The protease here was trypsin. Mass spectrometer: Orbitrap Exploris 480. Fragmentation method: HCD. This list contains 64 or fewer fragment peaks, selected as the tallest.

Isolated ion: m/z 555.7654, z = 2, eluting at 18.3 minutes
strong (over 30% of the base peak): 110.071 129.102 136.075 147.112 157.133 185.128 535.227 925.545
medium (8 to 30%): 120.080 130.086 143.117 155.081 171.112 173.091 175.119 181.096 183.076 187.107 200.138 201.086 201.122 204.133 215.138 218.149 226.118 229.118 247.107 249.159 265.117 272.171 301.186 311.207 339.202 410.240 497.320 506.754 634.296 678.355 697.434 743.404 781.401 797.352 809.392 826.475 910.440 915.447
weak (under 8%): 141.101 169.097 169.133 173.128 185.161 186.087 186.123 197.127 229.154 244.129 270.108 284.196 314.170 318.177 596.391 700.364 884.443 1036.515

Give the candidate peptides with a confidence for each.
EALYVGC[+57.0215]GNK [firm, 99%]

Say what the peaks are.
129.102 y(1)-18, 130.086 y(1)-17, 136.075 imm Y, 147.112 y(1), 173.091 a(2), 183.076 b(2)-18, 201.086 b(2), 244.129 y(2)-17, 314.170 b(3), 318.177 y(3), 535.227 y(5), 634.296 y(6), 797.352 y(7), 910.440 y(8)

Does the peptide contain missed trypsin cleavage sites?
No, none.

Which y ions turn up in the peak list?
y1, y3, y5, y6, y7 and y8.

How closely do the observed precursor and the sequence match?
The calculated value is m/z 555.7660, and the resulting error is -1.2 ppm.